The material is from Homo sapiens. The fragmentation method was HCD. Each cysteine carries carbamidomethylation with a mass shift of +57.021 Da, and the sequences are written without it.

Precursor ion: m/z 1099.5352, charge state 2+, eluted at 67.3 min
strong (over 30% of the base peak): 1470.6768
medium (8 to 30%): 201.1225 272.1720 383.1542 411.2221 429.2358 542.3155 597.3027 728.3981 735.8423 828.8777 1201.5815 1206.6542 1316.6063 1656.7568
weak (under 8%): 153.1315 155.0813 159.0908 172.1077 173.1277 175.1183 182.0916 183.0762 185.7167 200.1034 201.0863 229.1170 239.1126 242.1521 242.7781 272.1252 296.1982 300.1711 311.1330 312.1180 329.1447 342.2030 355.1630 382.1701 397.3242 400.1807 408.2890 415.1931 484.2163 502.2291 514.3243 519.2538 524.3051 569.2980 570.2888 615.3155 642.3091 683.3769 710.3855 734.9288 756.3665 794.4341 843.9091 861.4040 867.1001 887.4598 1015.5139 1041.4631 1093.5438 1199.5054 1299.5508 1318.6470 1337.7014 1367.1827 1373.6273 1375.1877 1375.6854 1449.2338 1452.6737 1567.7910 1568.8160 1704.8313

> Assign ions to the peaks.
175.1183	y1
272.1720	y2
887.4598	y8
1015.5139	y10
1201.5815	y12
1316.6063	y13
1373.6273	y14
1470.6768	y15
735.8423	y15^2
1656.7568	y16
828.8777	y16^2
201.1225	b2
429.2358	b4
542.3155	b5
728.3981	b6
1452.6737	y15-H2O
296.1982	b3-H2O
411.2221	b4-H2O
524.3051	b5-H2O
710.3855	b6-H2O
173.1277	a2
514.3243	a5
155.0813	int(PG)
229.1170	int(ID)
300.1711	int(LW)
342.2030	int(LID)
415.1931	int(DLW)
159.0908	Imm-W

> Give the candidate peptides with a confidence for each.
* SLIDLWPGN[+0.9840]GEGASTLQGEPR - high